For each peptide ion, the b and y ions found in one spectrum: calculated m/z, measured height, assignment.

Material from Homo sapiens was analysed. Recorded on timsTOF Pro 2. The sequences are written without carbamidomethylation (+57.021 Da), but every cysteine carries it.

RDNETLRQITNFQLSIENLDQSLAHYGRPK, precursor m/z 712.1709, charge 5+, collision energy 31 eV
379.209 28 y6(2+)
457.288 24 y4
471.269 19 y8(2+)
507.260 22 b8(2+)
514.785 39 y9(2+)
515.221 15 b4
563.802 40 b9(2+)
578.815 31 y10(2+)
614.326 15 b10(2+)
616.269 13 b5
620.352 12 y5
636.328 56 y11(2+)
671.347 77 b11(2+)
692.870 16 y12(2+)
744.881 28 b12(2+)
749.892 89 y13(2+)
757.410 14 y6
808.911 76 b13(2+)
814.413 100 y14(2+)
828.448 21 y7
865.453 23 b14(2+)
870.955 37 y15(2+)
908.969 28 b15(2+)
914.471 23 y16(2+)
941.532 14 y8
965.511 63 b16(2+)
971.013 35 y17(2+)
1028.564 14 y9
1030.032 28 b17(2+)
1035.042 26 y18(2+)
1087.053 29 b18(2+)
1156.622 7 y10
1271.649 15 y11
1272.664 13 y22(2+)

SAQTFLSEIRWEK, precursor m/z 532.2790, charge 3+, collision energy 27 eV
287.135 28 b3
388.183 18 b4
474.251 41 y7(2+)
530.793 39 y8(2+)
604.327 35 y9(2+)
618.336 25 y4
654.851 100 y10(2+)
718.880 47 y11(2+)
731.420 44 y5
754.399 25 y12(2+)
860.462 19 y6
864.410 2 b8
947.495 49 y7
1060.579 18 y8

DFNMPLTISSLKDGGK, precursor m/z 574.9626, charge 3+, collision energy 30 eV
376.183 24 y4
377.146 42 b3
452.759 32 y9(2+)
503.282 32 y10(2+)
504.278 3 y5
508.186 21 b4
559.824 20 y11(2+)
608.351 100 y12(2+)
617.362 30 y6
673.871 59 y13(2+)
704.394 66 y7
730.893 43 y14(2+)
791.426 35 y8
819.371 19 b7
904.510 22 y9
932.455 31 b8
1005.557 19 y10
1118.642 14 y11
1215.694 15 y12

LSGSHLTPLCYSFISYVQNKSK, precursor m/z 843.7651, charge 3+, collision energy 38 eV
482.236 54 b5
533.798 84 y9(2+)
595.320 56 b6
604.341 67 y5
607.332 61 y10(2+)
615.303 86 b11(2+)
650.848 44 y11(2+)
658.819 76 b12(2+)
696.367 46 b7
703.410 100 y6
866.473 84 y7
906.504 22 b9
917.464 80 y15(2+)
953.505 67 y8
967.988 31 y16(2+)
1024.530 37 y17(2+)
1066.535 27 b10
1066.589 23 y9
1213.658 40 y10
1300.690 51 y11
1623.784 40 y13

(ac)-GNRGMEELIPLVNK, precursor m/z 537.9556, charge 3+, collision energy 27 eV
261.156 35 y2
285.684 34 y5(2+)
360.224 42 y3
370.183 12 b3
427.205 11 b4
558.245 50 b5
570.361 100 y5
683.445 36 y6
687.288 4 b6
816.331 23 b7
929.415 40 b8
1042.499 28 b9

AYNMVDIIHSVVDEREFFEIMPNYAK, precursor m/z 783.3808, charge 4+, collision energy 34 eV
349.151 39 b3
381.213 72 y3
480.191 55 b4
529.260 100 b9(2+)
592.309 65 y5
723.349 59 y6
836.433 38 y7
837.403 88 y13(2+)
993.985 31 y16(2+)
1037.501 53 y17(2+)
1106.031 77 y18(2+)
1148.041 19 b19(2+)
1162.573 30 y19(2+)
1204.583 100 b20(2+)
1326.162 48 y22(2+)

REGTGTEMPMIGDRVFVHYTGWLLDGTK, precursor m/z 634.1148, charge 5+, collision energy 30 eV
267.150 35 y5(2+)
305.182 72 y3
366.170 60 b7(2+)
420.209 64 y4
444.220 71 b4
445.243 81 y8(2+)
501.242 58 b5
533.293 55 y5
577.298 79 y10(2+)
602.278 38 b11(2+)
602.289 57 b6
645.828 86 y11(2+)
646.377 47 y6
688.303 49 b13(2+)
731.332 100 b7
768.896 5 y13(2+)
862.372 53 b8
889.478 59 y8
982.505 60 y17(2+)
1007.485 22 b18(2+)
1090.466 48 b10
1218.614 10 y21(2+)

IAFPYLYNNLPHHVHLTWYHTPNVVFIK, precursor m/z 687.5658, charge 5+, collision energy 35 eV
332.197 72 b3
407.265 53 y3
429.250 49 b4
527.806 58 y9(2+)
592.313 42 b5
609.338 82 y10(2+)
752.901 99 y12(2+)
809.443 33 y13(2+)
816.498 83 y7
917.545 35 y8
1054.604 64 y9
1113.092 65 y18(2+)
1190.605 25 b19(2+)
1217.668 15 y10
1226.656 100 y20(2+)

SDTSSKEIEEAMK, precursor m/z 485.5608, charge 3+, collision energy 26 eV
278.153 65 y2
478.233 97 y4
532.768 60 y9(2+)
576.284 66 y10(2+)
606.273 91 b6
607.276 37 y5
626.808 100 y11(2+)
684.322 79 y12(2+)
720.360 39 y6
735.316 19 b7
849.402 38 y7
1106.485 57 b10

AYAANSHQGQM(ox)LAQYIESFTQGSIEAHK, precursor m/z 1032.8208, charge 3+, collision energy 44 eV
355.209 42 y3
484.251 53 y4
514.731 84 b10(2+)
644.791 42 b12(2+)
667.323 73 y12(2+)
684.367 46 y6
723.865 85 y13(2+)
741.389 57 y7
805.396 5 y14(2+)
825.870 33 b15(2+)
869.448 53 y8
946.933 91 b17(2+)
970.495 39 y9
1028.454 100 b10
1035.004 50 y18(2+)
1127.544 54 y20(2+)
1178.537 27 b21(2+)
1204.596 27 y11
1333.638 23 y12
1359.611 28 b13
1360.640 32 y24(2+)

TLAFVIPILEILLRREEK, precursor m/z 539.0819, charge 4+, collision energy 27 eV
528.830 64 y8(2+)
532.313 100 b5
649.893 82 y10(2+)
754.962 96 y12(2+)
861.038 61 y14(2+)
934.572 50 y15(2+)
943.568 8 y7

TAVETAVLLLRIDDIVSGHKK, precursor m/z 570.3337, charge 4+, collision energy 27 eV
272.160 31 b3
275.208 18 y2
278.664 19 y5(2+)
328.198 21 y6(2+)
384.740 25 y7(2+)
401.203 33 b4
412.267 14 y3
469.288 18 y4
499.767 18 y9(2+)
502.251 12 b5
556.309 16 y10(2+)
556.320 68 y5
573.288 32 b6
584.358 36 b11(2+)
634.359 16 y11(2+)
640.900 17 b12(2+)
655.389 25 y6
672.356 24 b7
690.902 73 y12(2+)
698.414 10 b13(2+)
747.444 71 y13(2+)
755.927 10 b14(2+)
768.473 17 y7
785.440 11 b8
803.986 100 y14(2+)
853.520 87 y15(2+)
883.500 4 y8
889.038 46 y16(2+)
898.524 9 b9
939.562 60 y17(2+)
998.527 7 y9
1004.083 43 y18(2+)
1011.608 15 b10
1111.611 11 y10
1510.848 16 b14

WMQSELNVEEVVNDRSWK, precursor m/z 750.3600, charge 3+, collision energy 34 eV
318.127 36 b2
333.192 18 y2
420.224 28 y3
446.186 24 b3
452.735 44 y7(2+)
502.270 49 y8(2+)
533.218 42 b4
576.325 45 y4
631.312 33 y10(2+)
662.260 33 b5
680.846 28 y11(2+)
691.352 35 y5
737.868 52 y12(2+)
775.344 33 b6
794.410 49 y13(2+)
805.395 30 y6
858.931 28 y14(2+)
889.387 18 b7
902.447 29 y15(2+)
904.464 34 y7
958.944 33 b16(2+)
966.477 100 y16(2+)
988.456 24 b8
1003.532 10 y8
1031.997 68 y17(2+)
1051.984 27 b17(2+)
1132.575 16 y9
1261.617 29 y10
1474.729 6 y12
1587.812 20 y13

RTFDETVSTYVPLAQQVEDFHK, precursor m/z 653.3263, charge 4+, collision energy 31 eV
375.674 66 b6(2+)
405.224 19 b3
431.240 53 y3
520.251 45 b4
649.294 17 b5
656.338 95 y11(2+)
675.310 33 y5
705.872 67 y12(2+)
750.342 98 b6
774.378 24 y6
787.404 67 y13(2+)
849.410 57 b7
881.444 26 y15(2+)
902.437 100 y7
936.442 35 b8
1030.495 21 y8
1037.490 55 b9
1101.532 51 y9
1200.553 49 b10
1214.616 48 y10
1311.669 10 y11